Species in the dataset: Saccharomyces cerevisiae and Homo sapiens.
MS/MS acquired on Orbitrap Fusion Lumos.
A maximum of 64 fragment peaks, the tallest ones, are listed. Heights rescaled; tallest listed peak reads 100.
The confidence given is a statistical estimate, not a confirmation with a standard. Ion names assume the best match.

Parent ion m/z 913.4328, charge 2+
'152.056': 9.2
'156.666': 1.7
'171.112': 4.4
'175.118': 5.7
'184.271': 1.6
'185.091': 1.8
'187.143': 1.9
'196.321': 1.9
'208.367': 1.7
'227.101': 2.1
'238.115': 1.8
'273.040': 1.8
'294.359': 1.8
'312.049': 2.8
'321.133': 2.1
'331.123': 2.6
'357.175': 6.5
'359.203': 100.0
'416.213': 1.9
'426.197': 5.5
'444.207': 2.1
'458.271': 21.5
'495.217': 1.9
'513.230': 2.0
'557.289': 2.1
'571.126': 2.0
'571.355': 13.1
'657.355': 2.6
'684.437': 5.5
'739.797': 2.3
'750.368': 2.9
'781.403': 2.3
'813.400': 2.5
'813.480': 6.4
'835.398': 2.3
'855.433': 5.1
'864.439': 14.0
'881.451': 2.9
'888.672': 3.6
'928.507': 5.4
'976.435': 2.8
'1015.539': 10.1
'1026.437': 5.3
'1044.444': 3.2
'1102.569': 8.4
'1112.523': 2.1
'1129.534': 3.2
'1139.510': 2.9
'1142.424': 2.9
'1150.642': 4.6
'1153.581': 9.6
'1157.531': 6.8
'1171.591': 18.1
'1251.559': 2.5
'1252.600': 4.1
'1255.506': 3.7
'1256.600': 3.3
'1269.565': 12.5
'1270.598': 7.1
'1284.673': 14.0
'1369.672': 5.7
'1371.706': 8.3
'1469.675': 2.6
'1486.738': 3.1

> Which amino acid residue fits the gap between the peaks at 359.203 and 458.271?
Spacing 99.068 -> valine (V), residue mass 99.068.

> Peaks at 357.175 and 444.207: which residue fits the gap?
Gap: 87.032 | Match: serine (S) | Residue mass: 87.032

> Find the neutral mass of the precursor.
1824.851 Da, calculated as (m/z − 1.00728) × 2.

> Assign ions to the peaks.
{"y1+": 175.118, "y3+": 359.203, "y4+": 458.271, "y5+": 571.355, "y6+": 684.437, "y7+": 813.480, "y8+": 928.507, "y9+": 1015.539, "y10+": 1102.569, "y11+": 1269.565, "y13+": 1469.675, "b2+": 171.112, "b4+": 357.175, "b5+": 444.207, "b6+": 557.289, "b11+": 1142.424, "b12+": 1255.506, "y11-H3PO4+": 1171.591, "y11-H2O+": 1251.559, "y12-H3PO4+": 1284.673, "y13-H3PO4+": 1371.706, "y14-H3PO4+": 1486.738, "b5-H2O+": 426.197, "b11-H3PO4+": 1044.444, "b12-H3PO4+": 1157.531, "b14-H3PO4+": 1369.672, "a5+": 416.213, "precursor-H3PO4++": 864.439, "internal PS": 185.091, "internal GADS": 331.123}

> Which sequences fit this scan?
IGADSIS[Phospho]SSDEILVPSR
Confidence in the match: highly likely

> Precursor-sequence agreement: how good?
Calc. m/z 913.4326, error +0.2 ppm.

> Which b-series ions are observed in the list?
b2, b4, b5, b6, b11 and b12.

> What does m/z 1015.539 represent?
Peak m/z 1015.539 -> y9+: the last 9 residues (SDEILVPSR), charge 1+.

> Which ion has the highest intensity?
m/z 359.203 is due to y3+, that is, the last 3 residues (PSR), charge 1+.